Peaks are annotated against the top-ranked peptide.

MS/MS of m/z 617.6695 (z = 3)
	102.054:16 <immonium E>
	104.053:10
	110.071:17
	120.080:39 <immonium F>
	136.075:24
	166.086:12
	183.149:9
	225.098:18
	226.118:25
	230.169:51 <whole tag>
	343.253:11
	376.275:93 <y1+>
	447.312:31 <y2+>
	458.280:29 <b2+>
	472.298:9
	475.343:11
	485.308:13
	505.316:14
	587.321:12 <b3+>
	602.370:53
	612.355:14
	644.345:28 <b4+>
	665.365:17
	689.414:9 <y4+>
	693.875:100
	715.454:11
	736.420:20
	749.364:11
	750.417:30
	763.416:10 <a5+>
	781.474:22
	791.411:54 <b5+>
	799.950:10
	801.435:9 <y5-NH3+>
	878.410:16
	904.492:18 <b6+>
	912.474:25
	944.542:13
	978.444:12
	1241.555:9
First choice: (+229.16)-DIEGFLEENQAK(+229.16) - confident, 98%
Modified residues: a TMT 6/10/11-plex tag on the N-terminus and a TMT 6/10/11-plex tag on K12
Calculated monoisotopic mass: 1849.9827 Da
Mass error: +2.1 ppm
Matched intensity: 43%
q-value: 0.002
From protein: Microtubule actin crosslinking factor 1 (MACF1, A0ABI8AGN4)
Protein positions: 3710-3721
Taxon: Felis catus
Observed mass: 1849.987 Da

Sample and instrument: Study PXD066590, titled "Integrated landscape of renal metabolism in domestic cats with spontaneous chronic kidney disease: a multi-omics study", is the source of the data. Organism of origin: Felis catus. Conditions of this sample: material: kidney cortex. Proteins were subjected to digestion with trypsin. Spectra were acquired on Orbitrap Fusion Lumos.